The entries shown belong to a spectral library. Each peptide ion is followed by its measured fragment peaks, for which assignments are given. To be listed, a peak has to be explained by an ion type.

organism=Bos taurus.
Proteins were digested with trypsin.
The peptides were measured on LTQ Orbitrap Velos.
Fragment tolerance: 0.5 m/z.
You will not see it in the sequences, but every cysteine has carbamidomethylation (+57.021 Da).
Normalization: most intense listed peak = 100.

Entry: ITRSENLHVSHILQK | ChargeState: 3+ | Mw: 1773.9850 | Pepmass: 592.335
# ProductMz | Rel. Int. | annotation
388.4 | 13.23 | y(3)+
476.4 | 82.08 | b(8)++
481.6 | 19.08 | y(8)++
526.0 | 42.29 | b(9)++
538.1 | 12.22 | y(9)++
629.1 | 48.34 | b(11)-H2O++
638.1 | 90.33 | b(11)++
694.6 | 100.00 | b(12)++
701.5 | 20.00 | b(6)+
725.5 | 66.16 | y(6)+
726.5 | 23.18 | y(6)+ 13C
751.2 | 96.78 | b(13)++
814.7 | 93.85 | b(7)+ or b(14)++
824.5 | 67.29 | y(7)+
825.5 | 17.25 | y(7)+ 13C
1050.5 | 11.38 | b(9)+
Probability: 0.99